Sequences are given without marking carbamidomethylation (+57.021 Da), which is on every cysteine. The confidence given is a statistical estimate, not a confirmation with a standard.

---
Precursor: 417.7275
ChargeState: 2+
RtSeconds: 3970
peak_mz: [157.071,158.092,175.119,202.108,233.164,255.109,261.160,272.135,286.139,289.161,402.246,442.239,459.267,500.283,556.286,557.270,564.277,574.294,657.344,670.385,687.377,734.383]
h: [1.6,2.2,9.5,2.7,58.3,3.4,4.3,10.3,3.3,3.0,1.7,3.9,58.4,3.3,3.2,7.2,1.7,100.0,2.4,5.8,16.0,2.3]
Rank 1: FIDGLNR
Est. probability: 0.50
Next best: FIDGINR - 0.50
Leucine and isoleucine cannot be told apart here.
Precursor neutral mass: 833.440 Da
Fragment ions, taking the likeliest candidate:
158.092: y1-NH3
175.119: y1
233.164: a2
261.160: b2
272.135: y2-NH3
286.139: int(IDG)
289.161: y2
402.246: y3
442.239: y4-NH3
459.267: y4
556.286: y5-H2O
557.270: y5-NH3
574.294: y5
687.377: y6

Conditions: Conditions of this sample: organism: Bdellovibrio bacteriovorus; material: cells; extract: whole cell extract; method: Q Exactive, HCD, 120 min gradient. Proteolysis: trypsin. The experiment used HCD for fragmentation.